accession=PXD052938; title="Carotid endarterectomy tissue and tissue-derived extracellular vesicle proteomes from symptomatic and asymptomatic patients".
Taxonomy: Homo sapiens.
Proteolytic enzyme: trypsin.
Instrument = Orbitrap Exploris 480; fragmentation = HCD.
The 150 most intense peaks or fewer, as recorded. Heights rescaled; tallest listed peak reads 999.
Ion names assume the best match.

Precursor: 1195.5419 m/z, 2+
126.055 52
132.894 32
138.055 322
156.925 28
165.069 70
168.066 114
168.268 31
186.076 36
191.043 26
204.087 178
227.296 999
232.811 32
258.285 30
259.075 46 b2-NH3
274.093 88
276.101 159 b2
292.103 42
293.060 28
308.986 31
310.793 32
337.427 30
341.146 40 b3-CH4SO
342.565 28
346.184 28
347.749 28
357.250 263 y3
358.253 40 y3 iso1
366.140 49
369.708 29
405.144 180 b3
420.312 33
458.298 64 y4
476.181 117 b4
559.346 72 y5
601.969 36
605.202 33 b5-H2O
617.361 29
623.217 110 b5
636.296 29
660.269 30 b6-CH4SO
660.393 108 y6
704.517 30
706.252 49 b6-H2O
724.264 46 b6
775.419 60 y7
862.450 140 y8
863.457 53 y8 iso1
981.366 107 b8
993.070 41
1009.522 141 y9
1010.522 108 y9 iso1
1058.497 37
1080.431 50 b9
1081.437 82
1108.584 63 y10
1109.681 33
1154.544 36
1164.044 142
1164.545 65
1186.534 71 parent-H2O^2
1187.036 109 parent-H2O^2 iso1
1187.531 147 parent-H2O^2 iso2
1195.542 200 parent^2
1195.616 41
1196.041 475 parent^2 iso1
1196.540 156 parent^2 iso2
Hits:
1. M[Oxidation]QEAM[Oxidation]TQEVSDVFSDTTTPIK (99%)
Modifications: oxidation on M1 and oxidation on M5
Precursor mass error: +1.1 ppm
Share of listed intensity explained: 52%
Cleavages seen: 15 of 20
From protein: Vinculin (VCL, P18206)
Residues: 587-607
Protein's organism: Homo sapiens